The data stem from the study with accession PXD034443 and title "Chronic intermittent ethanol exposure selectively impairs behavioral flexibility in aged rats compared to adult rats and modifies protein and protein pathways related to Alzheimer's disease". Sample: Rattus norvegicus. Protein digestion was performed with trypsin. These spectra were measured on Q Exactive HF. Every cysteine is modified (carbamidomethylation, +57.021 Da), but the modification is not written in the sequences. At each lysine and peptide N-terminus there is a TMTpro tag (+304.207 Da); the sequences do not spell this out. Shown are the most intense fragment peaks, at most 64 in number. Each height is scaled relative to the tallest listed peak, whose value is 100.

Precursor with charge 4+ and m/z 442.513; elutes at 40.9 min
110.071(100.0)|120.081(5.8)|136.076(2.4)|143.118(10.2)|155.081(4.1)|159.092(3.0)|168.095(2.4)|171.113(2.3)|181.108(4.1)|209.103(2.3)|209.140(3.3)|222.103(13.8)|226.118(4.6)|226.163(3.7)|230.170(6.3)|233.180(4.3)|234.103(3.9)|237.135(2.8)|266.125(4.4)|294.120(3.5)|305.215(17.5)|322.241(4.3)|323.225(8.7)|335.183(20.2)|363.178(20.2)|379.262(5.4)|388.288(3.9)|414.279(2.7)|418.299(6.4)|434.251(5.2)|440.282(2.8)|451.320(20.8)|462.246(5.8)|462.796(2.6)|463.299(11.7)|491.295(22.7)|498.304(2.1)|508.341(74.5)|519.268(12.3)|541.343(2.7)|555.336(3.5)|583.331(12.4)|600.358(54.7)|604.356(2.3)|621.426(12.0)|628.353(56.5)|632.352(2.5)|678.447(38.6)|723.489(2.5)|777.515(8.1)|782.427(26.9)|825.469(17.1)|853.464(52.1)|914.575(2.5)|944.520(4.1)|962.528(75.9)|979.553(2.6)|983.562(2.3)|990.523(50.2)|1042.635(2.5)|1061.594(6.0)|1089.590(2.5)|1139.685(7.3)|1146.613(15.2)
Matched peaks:
110.071	imm H
962.528	a6
508.341	y2
628.353	b2
600.358	a2
853.464	b5
990.523	b6
678.447	y4
782.427	b4
491.295	b1
451.320	y1
363.178	int. HPGA
305.215	whole tag
825.469	a5
1146.613	b8
519.268	int. PGAHVG
621.426	y3
463.299	a1
143.118	int. GL-CO
777.515	y5
1139.685	y9
1061.594	a7
462.246	int. PGAHV
226.118	int. PGA
266.125	int. GAH
181.108	int. AH-CO
155.081	int. PG
226.163	y1^2
209.140	int. HV-CO
159.092	imm W
237.135	int. HV
1089.590	b7
914.575	y6
1042.635	y8
209.103	int. AH
171.113	int. GL
Peptide call: WHPGAHVGLGK, probability 99%
Modified residues: only the fixed ones
Bond coverage: 10 of 10
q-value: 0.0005
From protein: Large ribosomal subunit protein bL27m (Mrpl27, A6HI62)
Neutral mass: 1766.023 Da